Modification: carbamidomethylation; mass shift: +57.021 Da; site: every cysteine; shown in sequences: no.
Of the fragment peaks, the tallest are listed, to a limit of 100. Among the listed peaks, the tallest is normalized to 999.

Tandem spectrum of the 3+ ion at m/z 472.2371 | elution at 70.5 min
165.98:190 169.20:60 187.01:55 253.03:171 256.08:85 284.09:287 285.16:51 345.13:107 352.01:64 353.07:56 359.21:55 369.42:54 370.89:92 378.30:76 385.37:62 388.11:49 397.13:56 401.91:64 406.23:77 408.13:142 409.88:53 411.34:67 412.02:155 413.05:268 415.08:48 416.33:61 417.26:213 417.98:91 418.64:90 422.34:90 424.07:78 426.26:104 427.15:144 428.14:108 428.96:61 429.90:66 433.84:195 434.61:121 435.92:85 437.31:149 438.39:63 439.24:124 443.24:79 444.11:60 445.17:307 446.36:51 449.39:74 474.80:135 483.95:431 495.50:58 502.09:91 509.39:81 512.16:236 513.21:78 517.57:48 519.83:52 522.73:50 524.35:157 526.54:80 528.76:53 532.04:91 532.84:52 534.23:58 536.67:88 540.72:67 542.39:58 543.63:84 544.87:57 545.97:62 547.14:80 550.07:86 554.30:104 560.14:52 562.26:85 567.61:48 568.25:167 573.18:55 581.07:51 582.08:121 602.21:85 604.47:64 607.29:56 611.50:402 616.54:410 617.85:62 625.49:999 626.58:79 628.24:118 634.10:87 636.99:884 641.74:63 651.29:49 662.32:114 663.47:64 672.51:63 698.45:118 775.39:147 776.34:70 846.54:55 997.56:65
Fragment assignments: {"y1 +M[+15.9949]": 165.98, "y2 +W": 352.01, "y4 +LP": 562.26, "y8²⁺": 502.09, "y9²⁺ +C": 582.08, "b2 +DH": 253.03, "b3 +C": 413.05, "b6²⁺ +AKK": 370.89, "b7²⁺ +L": 427.15, "b10²⁺ +LPW": 625.49, "b8-H2O²⁺": 474.80, "b10-H2O²⁺": 616.54, "b8²⁺ or b4": 483.95}
Likeliest peptide: DHCAKKLLPWM[+15.9949]
Certainty: 99%
Modifications: oxidation on M11 | Formula: C63H99N17O16S2 | Precursor error: -0.2 ppm | Matched intensity: 27% | Source protein: Fructose-bisphosphate aldolase (fba1, P36580) | Location: 108-118 | Organism: Schizosaccharomyces pombe | Precursor neutral mass: 1413.689 Da

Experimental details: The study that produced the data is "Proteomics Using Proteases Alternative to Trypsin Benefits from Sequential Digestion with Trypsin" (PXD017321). Sample from Schizosaccharomyces pombe OY26. The study compares proteases alternative to trypsin (elastase, AspN, GluC, chymotrypsin, proteinase K), alone or in sequential digestion with trypsin, for protein identification and sequence coverage in fission yeast whole cell lysates. The runs deposited here are replicate digests of one lysate with AspN or GluC. The proteins were cleaved with Asp-N. Instrument = LTQ Orbitrap Elite; fragmentation = CID. The fragment scans are low resolution (about ±0.5 m/z).